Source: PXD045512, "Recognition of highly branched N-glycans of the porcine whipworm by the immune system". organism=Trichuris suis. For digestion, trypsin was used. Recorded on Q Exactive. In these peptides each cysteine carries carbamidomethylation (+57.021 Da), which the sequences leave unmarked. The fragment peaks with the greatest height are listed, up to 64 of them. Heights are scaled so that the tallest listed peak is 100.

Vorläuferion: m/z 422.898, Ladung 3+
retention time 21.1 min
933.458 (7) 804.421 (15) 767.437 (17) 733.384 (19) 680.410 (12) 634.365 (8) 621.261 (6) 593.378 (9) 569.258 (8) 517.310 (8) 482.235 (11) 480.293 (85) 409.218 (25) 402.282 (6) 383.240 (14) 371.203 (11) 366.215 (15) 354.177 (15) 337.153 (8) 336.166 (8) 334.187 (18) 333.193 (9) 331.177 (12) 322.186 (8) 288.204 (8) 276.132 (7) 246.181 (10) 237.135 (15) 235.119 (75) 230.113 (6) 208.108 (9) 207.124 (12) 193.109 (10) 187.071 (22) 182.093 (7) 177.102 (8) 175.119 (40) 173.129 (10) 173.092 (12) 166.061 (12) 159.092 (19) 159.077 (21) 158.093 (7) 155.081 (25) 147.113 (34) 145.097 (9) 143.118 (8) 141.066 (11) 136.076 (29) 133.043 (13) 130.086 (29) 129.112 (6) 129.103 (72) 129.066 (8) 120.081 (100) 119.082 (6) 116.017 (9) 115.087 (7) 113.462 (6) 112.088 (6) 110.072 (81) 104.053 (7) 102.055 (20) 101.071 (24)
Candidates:
1) QAATQSSLPHVK, confident
Modifications: none
Elemental formula: C54H91N17O18
Backbone bonds with an ion: 7 of 11
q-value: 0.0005
Order not shown by the fragments: Q1-Q5
Identified fragments:
- y4, 480.293
- imm H, 110.072
- y1-H2O, 129.103
- y1, 147.113
- y1-NH3, 130.086
- a1, 101.071
- int(PHV), 334.187
- y7, 767.437
- y3-NH3, 366.215
- b4-H2O, 354.177
- y3, 383.240
- y6, 680.410
- b5-H2O, 482.235
- y2, 246.181
- y5, 593.378
- b2-H2O, 182.093